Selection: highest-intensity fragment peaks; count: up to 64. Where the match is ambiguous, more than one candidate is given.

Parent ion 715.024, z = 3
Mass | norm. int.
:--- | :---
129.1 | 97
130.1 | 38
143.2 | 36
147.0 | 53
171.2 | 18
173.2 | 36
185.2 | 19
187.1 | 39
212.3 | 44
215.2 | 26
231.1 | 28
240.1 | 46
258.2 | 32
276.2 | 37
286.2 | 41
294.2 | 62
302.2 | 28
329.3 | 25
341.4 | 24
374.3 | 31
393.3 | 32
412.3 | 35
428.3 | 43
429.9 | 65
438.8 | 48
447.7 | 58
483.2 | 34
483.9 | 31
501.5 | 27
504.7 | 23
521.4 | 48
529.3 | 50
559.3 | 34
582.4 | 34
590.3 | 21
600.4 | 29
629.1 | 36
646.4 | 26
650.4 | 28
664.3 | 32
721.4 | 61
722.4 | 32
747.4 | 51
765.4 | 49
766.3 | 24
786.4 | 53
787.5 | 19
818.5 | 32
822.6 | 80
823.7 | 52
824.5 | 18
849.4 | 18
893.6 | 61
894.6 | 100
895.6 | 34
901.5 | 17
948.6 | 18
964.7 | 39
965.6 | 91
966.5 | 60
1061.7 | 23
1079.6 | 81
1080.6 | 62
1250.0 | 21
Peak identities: none
Matches: no reliable match
Observed mass: 2142.050 Da

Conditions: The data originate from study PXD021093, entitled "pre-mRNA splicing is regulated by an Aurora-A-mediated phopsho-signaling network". The sample was obtained from Homo sapiens. Sample details: strain: U2OS; material: whole cell extract; treatment: paclitaxel (mitotic arrest); dose: 1 µg/ml; time: 18 h; extract: anti-GFP affinity purification, on-bead digest. The proteins had been digested by trypsin. The instrument was Orbitrap Fusion. MS2 resolution: low (0.5 m/z tolerance).